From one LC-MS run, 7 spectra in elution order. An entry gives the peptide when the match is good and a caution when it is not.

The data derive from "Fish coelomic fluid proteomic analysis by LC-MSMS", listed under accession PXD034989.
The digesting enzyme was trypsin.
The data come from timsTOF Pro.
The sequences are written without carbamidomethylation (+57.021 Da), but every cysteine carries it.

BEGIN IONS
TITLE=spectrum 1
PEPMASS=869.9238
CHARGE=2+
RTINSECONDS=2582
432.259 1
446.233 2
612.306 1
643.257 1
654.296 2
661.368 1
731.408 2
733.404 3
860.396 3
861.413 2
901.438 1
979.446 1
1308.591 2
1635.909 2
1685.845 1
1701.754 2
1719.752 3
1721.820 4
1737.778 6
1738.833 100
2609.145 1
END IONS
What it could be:
  RGVSPDSTTYQDWVK, probability 0.60
Explained peaks: 432.259 y3, 612.306 b6, 654.296 b12²⁺, 861.413 precursor-NH3²⁺, 901.438 b9, 1738.833 precursor

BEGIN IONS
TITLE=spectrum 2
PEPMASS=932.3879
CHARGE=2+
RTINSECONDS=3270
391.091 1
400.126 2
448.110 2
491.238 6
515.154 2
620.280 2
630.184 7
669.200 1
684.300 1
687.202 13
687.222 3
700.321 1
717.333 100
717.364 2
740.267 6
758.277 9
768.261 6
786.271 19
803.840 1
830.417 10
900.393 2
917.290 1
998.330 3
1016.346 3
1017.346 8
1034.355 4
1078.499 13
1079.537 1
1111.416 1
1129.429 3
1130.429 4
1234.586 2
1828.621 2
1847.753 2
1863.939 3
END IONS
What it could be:
  [Gln->pyro-Glu]-QQCDDGVM[Oxidation]TLPECVGR, probability 0.99
Mods: cyclisation to pyroglutamate on the N-terminus and oxidation on M8
Explained peaks: 391.091 int CDD, 400.126 b3, 448.110 int CDDG, 491.238 y4, 515.154 b4, 620.280 y5, 630.184 b5, 687.202 b6, 717.333 y6, 758.277 a7, 768.261 b7-H2O, 786.271 b7, 803.840 y14-H2O²⁺, 830.417 y7, 1016.346 b9-H2O, 1034.355 b9, 1078.499 y9, 1129.429 b10-H2O, 1130.429 b10-H2O+i, 1234.586 y11

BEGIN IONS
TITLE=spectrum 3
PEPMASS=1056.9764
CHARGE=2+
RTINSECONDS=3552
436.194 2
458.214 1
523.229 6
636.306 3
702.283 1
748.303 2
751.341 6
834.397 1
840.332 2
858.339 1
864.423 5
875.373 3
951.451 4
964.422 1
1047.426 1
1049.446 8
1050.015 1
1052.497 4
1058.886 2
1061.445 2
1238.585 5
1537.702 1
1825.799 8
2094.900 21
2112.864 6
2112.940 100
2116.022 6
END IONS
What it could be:
  SVTCQGNQWTSLDLSCTR, probability 0.99
Mods: only the fixed ones
Explained peaks: 436.194 y3, 523.229 y4, 636.306 y5, 751.341 y6, 858.339 b8-NH3, 864.423 y7, 875.373 b8, 951.451 y8, 1052.497 y9, 1061.445 b9, 1238.585 y10, 1537.702 y13, 1825.799 y15, 2112.940 precursor

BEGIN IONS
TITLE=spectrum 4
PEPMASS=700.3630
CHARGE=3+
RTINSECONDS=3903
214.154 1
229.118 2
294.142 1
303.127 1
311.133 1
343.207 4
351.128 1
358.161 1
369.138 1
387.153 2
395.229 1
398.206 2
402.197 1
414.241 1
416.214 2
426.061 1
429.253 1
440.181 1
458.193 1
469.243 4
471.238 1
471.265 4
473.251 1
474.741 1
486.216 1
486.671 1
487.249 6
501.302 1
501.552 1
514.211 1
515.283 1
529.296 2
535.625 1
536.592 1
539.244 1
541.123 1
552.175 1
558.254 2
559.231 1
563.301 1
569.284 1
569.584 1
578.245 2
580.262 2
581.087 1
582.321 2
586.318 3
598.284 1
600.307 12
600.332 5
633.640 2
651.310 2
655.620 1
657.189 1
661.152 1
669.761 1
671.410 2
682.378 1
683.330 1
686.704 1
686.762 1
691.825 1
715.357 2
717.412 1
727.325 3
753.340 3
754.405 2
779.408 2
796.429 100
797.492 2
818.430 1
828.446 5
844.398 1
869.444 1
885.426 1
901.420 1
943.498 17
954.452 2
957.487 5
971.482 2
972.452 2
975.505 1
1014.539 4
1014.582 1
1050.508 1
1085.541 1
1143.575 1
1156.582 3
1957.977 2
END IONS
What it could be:
  AISSQIVEEQAFPVEQPAR, probability 0.99
Mods: none
Explained peaks: 229.118 int VE, 303.127 int SSQ, 343.207 y3, 358.161 int VEE, 369.138 int EEQ-H2O, 387.153 int EEQ, 416.214 int ISSQ, 469.243 b5-H2O, 471.265 y4, 486.216 int VEEQ, 487.249 b5, 582.321 b6-H2O, 600.307 y5, 600.332 b6, 682.378 b7-NH3, 779.408 y7-NH3, 796.429 y7, 828.446 b8, 943.498 y8, 957.487 b9, 1014.539 y9, 1085.541 b10, 1156.582 b11

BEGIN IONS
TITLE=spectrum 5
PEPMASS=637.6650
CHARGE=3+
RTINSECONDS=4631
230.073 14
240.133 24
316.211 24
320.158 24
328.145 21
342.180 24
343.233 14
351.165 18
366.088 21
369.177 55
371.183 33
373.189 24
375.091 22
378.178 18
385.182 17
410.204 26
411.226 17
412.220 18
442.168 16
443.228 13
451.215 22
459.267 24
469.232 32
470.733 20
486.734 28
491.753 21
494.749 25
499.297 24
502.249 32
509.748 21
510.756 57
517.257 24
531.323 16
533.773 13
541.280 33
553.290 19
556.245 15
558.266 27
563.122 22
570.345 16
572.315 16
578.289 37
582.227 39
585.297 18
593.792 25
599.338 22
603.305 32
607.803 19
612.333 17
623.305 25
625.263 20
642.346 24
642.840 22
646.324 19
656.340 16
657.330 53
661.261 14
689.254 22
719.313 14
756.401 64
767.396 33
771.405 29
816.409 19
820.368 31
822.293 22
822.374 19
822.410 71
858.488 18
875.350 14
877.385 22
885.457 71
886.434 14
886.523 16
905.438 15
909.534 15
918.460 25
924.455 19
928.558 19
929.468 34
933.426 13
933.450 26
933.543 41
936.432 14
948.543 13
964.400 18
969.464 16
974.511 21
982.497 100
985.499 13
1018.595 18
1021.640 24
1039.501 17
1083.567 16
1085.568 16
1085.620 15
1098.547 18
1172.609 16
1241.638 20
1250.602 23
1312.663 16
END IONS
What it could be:
  ADLSLVASATPEVVYGYR, probability 0.90
Mods: none
Explained peaks: 320.158 int VYG, 369.177 b4-H2O, 378.178 y3-NH3, 443.228 y7²⁺, 491.753 y8²⁺, 533.773 y9-NH3²⁺, 558.266 y4, 599.338 b6, 657.330 y5, 756.401 y6, 885.457 y7, 982.497 y8, 1083.567 y9, 1241.638 y11, 1312.663 y12

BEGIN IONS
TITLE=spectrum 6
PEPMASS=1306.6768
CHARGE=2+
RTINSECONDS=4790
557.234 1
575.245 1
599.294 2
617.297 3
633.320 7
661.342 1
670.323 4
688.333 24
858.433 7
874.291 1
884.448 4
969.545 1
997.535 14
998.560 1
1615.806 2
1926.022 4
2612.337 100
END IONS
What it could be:
  EITCLAPVIPNGYVVQPQPEYPK, probability 0.90
Mods: only the fixed ones
Explained peaks: 599.294 b5-H2O, 617.297 b5, 633.320 y5, 670.323 b6-H2O, 688.333 b6, 858.433 y7, 884.448 b8, 969.545 a9, 997.535 b9, 1615.806 y14, 2612.337 precursor

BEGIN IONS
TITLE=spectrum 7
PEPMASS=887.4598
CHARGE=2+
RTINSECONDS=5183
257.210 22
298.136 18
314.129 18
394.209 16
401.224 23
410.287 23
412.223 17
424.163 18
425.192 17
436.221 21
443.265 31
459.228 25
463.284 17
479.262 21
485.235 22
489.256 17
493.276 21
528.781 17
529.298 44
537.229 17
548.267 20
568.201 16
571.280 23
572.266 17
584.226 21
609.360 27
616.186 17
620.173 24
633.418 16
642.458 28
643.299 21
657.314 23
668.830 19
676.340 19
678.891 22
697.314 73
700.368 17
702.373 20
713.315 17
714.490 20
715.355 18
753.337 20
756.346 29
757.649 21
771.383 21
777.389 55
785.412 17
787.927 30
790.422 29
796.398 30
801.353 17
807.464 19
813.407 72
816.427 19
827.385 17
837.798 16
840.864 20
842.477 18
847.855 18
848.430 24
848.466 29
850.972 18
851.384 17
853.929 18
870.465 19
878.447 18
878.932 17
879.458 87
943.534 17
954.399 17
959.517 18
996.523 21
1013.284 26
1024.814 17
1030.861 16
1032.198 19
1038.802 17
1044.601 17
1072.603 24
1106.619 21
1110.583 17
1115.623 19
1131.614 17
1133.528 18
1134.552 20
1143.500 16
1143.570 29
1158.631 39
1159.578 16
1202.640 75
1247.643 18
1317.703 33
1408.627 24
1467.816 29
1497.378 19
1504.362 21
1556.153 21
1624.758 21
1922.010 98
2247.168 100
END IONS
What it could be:
  GATDINAAVLAGVDMISR, probability 0.90
Mods: none
Explained peaks: 572.266 b6, 643.299 b7, 697.314 b8-NH3, 777.389 y7, 785.412 a9, 813.407 b9, 848.430 y8, 878.447 precursor-H2O²⁺, 1131.614 y11, 1202.640 y12